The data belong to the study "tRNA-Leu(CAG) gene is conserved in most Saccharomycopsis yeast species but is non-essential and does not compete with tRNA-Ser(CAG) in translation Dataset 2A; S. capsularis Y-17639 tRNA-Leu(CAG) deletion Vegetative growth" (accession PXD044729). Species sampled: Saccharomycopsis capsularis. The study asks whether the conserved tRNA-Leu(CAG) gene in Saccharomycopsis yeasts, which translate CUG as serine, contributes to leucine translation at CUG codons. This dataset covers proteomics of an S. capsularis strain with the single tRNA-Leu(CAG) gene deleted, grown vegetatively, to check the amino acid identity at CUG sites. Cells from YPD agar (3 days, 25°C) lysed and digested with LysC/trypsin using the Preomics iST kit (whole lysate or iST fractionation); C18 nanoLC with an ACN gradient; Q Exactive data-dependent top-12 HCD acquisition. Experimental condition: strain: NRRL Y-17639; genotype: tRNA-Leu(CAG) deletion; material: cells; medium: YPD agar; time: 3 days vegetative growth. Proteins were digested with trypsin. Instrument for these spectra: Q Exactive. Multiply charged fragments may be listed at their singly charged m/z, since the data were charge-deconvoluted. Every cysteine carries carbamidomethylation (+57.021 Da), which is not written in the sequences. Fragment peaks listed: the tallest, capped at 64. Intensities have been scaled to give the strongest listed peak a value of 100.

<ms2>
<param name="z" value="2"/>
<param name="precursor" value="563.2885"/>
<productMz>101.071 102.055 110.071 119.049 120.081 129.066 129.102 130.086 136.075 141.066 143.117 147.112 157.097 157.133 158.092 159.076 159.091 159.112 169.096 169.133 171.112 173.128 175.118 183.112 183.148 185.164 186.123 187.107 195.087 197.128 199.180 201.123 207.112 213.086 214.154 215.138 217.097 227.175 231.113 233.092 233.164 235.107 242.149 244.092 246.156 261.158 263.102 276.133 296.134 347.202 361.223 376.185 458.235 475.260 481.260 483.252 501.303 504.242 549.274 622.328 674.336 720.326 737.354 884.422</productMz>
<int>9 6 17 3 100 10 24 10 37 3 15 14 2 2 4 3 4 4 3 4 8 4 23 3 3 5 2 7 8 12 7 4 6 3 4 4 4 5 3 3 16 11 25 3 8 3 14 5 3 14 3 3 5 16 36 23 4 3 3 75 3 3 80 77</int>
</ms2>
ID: unassigned
Observed mass: 1124.562 Da